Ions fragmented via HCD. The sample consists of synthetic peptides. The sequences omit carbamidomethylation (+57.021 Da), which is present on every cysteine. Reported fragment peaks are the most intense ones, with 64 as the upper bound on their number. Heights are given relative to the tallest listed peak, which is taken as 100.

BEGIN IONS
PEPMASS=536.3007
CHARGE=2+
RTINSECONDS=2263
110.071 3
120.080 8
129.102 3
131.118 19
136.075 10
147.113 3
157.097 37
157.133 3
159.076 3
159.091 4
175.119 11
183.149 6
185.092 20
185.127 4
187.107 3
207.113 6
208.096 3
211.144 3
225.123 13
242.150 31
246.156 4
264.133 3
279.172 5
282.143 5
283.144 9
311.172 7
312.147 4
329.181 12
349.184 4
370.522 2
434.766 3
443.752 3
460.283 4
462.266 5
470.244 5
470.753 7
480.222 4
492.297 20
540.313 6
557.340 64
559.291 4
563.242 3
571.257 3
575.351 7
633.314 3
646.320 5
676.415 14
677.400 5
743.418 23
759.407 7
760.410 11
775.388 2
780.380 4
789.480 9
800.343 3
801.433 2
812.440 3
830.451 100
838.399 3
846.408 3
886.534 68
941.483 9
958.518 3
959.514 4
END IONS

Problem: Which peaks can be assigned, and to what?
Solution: 175.119 y1+; 246.156 y2+; 460.283 y4+; 557.340 y5+; 279.172 y5++; 743.418 y6+; 830.451 y7+; 958.518 y8+; 242.150 b2+; 329.181 b3+; 540.313 y5-NH3+; 812.440 y7-H2O+; 941.483 y8-NH3+; 470.753 y8-H2O++; 225.123 b2-NH3+; 311.172 b3-H2O+; 157.133 internal LA-CO; 185.127 internal LA; 159.091 imm W; 959.514 y8+ M+1

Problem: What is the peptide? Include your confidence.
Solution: LQSWPTLAR
Chance of being right: 99%
Runners-up: n/a

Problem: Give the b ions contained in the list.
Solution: b2 and b3.